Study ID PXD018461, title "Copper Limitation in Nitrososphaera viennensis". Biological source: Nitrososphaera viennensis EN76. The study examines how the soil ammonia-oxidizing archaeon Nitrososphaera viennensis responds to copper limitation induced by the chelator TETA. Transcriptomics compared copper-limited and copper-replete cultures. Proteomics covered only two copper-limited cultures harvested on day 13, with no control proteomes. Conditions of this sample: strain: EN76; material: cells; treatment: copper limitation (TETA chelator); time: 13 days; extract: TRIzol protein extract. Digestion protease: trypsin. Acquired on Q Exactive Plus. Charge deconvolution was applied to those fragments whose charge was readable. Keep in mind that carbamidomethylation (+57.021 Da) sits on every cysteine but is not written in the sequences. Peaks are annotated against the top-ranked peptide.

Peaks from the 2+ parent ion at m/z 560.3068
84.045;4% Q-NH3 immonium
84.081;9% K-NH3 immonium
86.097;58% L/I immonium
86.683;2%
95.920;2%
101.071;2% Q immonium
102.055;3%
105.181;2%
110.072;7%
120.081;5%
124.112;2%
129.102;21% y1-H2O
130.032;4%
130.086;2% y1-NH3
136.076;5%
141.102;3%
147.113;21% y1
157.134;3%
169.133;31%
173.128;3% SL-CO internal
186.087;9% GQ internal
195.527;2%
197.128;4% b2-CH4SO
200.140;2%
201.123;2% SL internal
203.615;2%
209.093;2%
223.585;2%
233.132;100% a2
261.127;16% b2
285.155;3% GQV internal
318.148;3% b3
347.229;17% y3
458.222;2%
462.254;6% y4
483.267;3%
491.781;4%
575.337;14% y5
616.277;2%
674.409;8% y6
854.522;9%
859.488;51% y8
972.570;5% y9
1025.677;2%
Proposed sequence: M[Oxidation]LGQVLDSLK (almost certain)
Modified residues: oxidation on M1 | Molecular formula: C48H86N12O16S | Calculated mass: 1118.6005 Da | Precursor error: -1.3 ppm | Bond coverage: 8 of 9 | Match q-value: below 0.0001 | Species: Nitrososphaera viennensis